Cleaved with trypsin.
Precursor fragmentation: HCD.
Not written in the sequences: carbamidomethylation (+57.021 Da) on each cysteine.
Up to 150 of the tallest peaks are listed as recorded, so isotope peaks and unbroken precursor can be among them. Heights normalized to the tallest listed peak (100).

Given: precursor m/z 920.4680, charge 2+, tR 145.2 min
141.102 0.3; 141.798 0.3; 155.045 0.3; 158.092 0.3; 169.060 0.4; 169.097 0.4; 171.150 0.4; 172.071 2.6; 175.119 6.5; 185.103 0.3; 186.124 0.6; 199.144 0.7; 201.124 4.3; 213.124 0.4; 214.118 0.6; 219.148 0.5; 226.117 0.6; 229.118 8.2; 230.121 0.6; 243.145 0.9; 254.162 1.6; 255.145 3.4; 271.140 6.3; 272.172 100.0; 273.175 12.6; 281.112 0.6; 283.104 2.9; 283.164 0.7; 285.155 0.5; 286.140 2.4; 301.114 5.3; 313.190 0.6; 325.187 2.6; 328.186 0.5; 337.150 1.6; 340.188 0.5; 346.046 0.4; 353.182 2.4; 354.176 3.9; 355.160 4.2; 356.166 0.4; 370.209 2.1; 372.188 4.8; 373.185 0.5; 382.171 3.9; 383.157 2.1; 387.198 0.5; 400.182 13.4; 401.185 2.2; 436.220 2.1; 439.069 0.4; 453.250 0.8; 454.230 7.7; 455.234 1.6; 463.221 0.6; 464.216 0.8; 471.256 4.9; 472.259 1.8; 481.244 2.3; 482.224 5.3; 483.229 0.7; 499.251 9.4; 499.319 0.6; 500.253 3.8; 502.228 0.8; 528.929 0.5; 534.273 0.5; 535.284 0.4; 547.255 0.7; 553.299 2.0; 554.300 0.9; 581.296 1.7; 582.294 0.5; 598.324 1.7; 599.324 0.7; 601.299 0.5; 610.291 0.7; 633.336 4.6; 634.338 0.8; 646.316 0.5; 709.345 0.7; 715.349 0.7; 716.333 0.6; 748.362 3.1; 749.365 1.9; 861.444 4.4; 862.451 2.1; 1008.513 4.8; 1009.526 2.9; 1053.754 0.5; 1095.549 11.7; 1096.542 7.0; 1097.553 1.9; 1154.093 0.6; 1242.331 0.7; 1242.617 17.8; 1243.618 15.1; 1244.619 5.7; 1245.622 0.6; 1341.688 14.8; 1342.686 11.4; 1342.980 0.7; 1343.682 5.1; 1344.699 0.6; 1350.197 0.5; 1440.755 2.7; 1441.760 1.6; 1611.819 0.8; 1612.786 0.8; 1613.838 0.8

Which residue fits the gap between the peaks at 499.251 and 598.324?
The two peaks differ by 99.073; this matches valine (V), residue mass 99.068.

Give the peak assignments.
158.092,y1-NH3
171.150,internal VV-CO
172.071,internal GN
175.119,y1
186.124,internal NV-CO
199.144,internal VV
201.124,a2
214.118,internal NV
229.118,b2
230.121,b2 13C
254.162,y2-H2O
255.145,y2-NH3
271.140,internal GNV
272.172,y2
273.175,y2 13C
283.104,internal EGN-H2O
286.140,b3
301.114,internal EGN
313.190,internal NVV
328.186,internal LDV
370.209,internal GNVV
372.188,a4
382.171,b4-H2O
383.157,b4-NH3
387.198,y3
400.182,b4
401.185,b4 13C
463.221,internal SFLD
471.256,a5
472.259,a5 13C
481.244,b5-H2O
482.224,b5-NH3
483.229,b5-NH3 13C
499.251,b5
500.253,b5 13C
534.273,y4
581.296,b6-NH3
582.294,b6-NH3 13C
598.324,b6
599.324,b6 13C
633.336,y5
634.338,y5 13C
748.362,y6
749.365,y6 13C
861.444,y7
862.451,y7 13C
1008.513,y8
1095.549,y9
1242.617,y10
1243.618,y10 13C
1244.619,y10 13C2
1245.622,y10 13C3
1341.688,y11
1342.686,y11 13C
1343.682,y11 13C2
1440.755,y12
1441.760,y12 13C
1611.819,y14

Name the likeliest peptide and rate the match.
VEGNVVFSFLDVFDPR
Posterior probability: 99%

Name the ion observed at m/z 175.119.
For m/z 175.119, the assignment is y1: the last residue (R), charge 1+.

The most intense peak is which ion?
m/z 272.172: y2, the last 2 residues (PR), charge 1+.

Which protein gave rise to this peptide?
Tryptophan--tRNA ligase (B9G79_15805, A0A1Z3NBT5, Bdellovibrio bacteriovorus), residues 236 to 251.